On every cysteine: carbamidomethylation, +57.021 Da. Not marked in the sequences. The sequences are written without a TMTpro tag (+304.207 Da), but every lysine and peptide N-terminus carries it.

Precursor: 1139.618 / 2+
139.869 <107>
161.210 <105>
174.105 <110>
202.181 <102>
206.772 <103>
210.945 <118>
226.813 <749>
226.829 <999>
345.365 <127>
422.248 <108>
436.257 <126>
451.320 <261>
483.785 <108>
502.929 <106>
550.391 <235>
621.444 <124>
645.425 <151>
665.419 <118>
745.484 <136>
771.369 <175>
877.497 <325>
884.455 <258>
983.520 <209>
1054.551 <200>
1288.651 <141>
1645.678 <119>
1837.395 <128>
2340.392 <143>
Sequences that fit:
- MGDYIVAYALPDDVK | high, 99%
Monoisotopic mass: 2277.2212 Da
Matched intensity: 36%
Backbone bonds with an ion: 10 of 14
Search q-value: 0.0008
Measured neutral mass: 2277.221 Da
Residues whose order the peaks leave open: G2-Y4, Y8-A9, P11-D12
Annotation:
- y5, 877.50
- y1, 451.32
- b5, 884.46
- y2, 550.39
- b6, 983.52
- b7, 1054.55
- b4, 771.37
- b9, 1288.65
- b1, 436.26
- y3, 665.42

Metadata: Digestion of the proteins employed trypsin. Instrument used: Orbitrap Fusion Lumos.